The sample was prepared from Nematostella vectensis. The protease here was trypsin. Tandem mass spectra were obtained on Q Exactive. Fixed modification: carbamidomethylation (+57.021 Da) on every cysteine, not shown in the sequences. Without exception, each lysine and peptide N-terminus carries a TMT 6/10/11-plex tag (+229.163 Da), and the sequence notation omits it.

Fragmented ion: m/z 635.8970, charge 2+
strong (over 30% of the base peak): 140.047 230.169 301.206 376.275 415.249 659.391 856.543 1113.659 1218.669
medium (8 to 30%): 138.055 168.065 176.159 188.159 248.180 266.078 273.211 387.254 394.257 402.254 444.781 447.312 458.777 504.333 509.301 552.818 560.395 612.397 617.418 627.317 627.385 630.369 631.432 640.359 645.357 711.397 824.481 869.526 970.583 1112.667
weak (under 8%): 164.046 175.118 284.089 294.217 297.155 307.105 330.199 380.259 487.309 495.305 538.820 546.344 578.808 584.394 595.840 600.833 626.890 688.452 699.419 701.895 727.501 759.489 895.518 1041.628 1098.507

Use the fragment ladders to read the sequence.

The neutral mass of the precursor (m/z 635.8970, 2+) is 1269.779 Da.

The y series is read from the C-terminus and starts from water plus a proton (19.018):
y1 376.275: +357.257 = K(+229.16)
y2 447.312: +71.037 = A
y3 560.395: +113.083 = L/I
y4 631.432: +71.037 = A
y5 759.489: +128.057 = Q
y6 856.543: +97.054 = P
y7 970.583: +114.040 = N
The whole peptide (MH+) lies 300.20 above the last y ion, matching A with the terminal +229.16

Stepping through the b ions from the N-terminus, beginning from a proton (1.007):
b1 301.206: +300.199 = A with the terminal +229.16
b2 415.249: +114.043 = N
b4 640.359: +225.110 = maybe P + Q; order not shown
b5 711.397: +71.038 = A
b6 824.481: +113.084 = L/I
b7 895.518: +71.037 = A
Delta mass, final b ion to full peptide (MH+ minus water): 357.26 = K(+229.16)

The spectrum matches ANPQAIAK, whose calculated mass is 1269.781 Da. The ladders do not distinguish L from I.

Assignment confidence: 99%
Matched peaks:
* 230.169 = intact tag
* 273.211 = a1
* 297.155 = int(PQA)
* 301.206 = b1
* 376.275 = y1
* 387.254 = a2
* 415.249 = b2
* 447.312 = y2
* 560.395 = y3
* 626.890 = parent-H2O 2+
* 627.385 = parent-NH3 2+
* 631.432 = y4
* 640.359 = b4
* 711.397 = b5
* 759.489 = y5
* 824.481 = b6
* 856.543 = y6
* 895.518 = b7
* 970.583 = y7